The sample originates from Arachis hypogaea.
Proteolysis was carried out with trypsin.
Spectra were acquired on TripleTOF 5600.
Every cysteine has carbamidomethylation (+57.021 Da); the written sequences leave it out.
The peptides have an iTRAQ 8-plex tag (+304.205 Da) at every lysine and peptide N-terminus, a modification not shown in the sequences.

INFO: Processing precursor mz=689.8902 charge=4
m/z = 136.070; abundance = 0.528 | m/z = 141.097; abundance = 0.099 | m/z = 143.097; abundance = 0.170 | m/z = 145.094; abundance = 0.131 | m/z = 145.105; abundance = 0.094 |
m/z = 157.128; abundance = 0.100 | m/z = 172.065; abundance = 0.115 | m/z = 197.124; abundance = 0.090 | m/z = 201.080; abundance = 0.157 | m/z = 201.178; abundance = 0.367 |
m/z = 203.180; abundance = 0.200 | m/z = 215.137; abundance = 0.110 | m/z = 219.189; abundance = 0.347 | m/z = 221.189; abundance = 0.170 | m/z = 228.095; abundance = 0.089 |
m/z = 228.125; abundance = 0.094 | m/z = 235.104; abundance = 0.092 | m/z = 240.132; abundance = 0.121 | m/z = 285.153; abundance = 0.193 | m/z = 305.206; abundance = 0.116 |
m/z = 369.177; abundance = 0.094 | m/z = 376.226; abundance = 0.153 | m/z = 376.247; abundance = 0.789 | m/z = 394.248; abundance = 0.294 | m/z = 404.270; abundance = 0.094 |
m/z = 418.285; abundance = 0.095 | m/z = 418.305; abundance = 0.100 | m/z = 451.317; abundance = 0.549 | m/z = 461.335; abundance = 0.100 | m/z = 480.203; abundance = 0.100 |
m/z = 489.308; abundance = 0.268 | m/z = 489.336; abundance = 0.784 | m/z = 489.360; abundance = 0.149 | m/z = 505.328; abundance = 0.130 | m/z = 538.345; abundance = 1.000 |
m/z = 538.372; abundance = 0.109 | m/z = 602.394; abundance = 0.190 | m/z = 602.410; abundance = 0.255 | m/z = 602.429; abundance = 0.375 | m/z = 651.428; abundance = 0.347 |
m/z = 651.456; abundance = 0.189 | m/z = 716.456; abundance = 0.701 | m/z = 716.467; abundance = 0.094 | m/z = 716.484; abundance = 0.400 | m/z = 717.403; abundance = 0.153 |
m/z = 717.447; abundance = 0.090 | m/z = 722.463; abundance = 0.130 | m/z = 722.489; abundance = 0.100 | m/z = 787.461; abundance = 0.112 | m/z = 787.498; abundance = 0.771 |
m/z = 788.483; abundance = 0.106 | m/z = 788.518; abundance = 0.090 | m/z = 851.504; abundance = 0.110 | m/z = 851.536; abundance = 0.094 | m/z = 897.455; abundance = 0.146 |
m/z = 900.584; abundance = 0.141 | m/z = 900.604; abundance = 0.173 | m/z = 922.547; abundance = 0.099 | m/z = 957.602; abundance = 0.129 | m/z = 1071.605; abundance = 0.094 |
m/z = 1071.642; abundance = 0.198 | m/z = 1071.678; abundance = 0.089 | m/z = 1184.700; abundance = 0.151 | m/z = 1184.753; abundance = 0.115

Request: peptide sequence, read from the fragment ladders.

The neutral mass of the precursor (m/z 689.8902, 4+) is 2755.532 Da.

y ladder as read from the C-terminus, with water plus a proton (19.018) as the base:
y1 451.317: +432.299 = K(+304.21)
y2 538.345: +87.028 = S
y3 651.428: +113.083 = L/I
y4 722.463: +71.035 = A
y5 851.504: +129.041 = E
y6 922.547: +71.043 = A
Final y -> MH+: 1833.99 = an unassigned stretch

Here is the b series, read from the N-terminus and starting from a proton (1.007):
b1 376.247: +375.240 = A with the terminal +304.21
b2 489.336: +113.089 = L/I
b3 602.410: +113.074 = L/I
b4 716.456: +114.046 = N
b5 787.498: +71.042 = A
b6 900.584: +113.086 = L/I
b7 957.602: +57.018 = G
b8 1071.642: +114.040 = N

Across the two ladders, b 1071.642 to the complement of y 922.547: 763.36 = an unassigned stretch

These steps get as far as ALLNALGN(763.36 Da)AEALSK, leaving the gaps open. Mass does not tell L from I, so L stands for either.

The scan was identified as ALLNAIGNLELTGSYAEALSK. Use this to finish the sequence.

LELTGSY weighs 763.375, for the gap of 763.36.
Whole peptide: calculated 2755.558 Da, measured 2755.532.

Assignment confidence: 0.99
Explained peaks: [(538.35, "y2+"), (376.25, "b1+"), (489.34, "b2+"), (787.50, "b5+"), (716.46, "b4+"), (451.32, "y1+"), (651.43, "y3+"), (602.41, "b3+"), (1071.64, "b8+"), (285.15, "int(IGN)"), (900.58, "b6+"), (722.46, "y4+"), (957.60, "b7+"), (1184.75, "b9+"), (215.14, "int(LT)"), (851.50, "y5+"), (461.34, "a2+"), (922.55, "y6+")]